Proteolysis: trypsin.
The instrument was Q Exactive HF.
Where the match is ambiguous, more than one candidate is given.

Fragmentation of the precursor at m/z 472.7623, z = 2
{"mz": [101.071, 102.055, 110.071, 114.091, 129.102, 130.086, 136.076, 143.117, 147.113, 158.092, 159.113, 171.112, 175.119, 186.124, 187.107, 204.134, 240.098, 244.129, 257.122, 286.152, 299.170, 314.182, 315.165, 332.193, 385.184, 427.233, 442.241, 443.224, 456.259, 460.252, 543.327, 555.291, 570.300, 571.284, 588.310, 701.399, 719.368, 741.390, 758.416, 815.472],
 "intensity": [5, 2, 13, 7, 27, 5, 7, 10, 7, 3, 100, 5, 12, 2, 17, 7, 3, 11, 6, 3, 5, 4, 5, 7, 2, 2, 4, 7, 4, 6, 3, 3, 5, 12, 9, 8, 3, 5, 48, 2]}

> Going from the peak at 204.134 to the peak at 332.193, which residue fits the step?
Observed difference: 128.059. Matching residue: glutamine (Q). Residue mass: 128.059.

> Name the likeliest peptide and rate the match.
1. SVGLQQQGK [near certain]

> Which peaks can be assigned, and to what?
101.071 → immonium Q
129.102 → y1-H2O
130.086 → y1-NH3
143.117 → internal GL-CO
147.113 → y1
159.113 → a2
171.112 → internal GL
186.124 → y2-H2O
187.107 → b2
204.134 → y2
244.129 → b3
257.122 → internal QQ
299.170 → internal GLQ
314.182 → y3-H2O
315.165 → y3-NH3
332.193 → y3
385.184 → internal QQQ
427.233 → internal GLQQ
442.241 → y4-H2O
443.224 → y4-NH3
460.252 → y4
571.284 → y5-NH3
588.310 → y5
701.399 → y6
741.390 → b7
758.416 → y7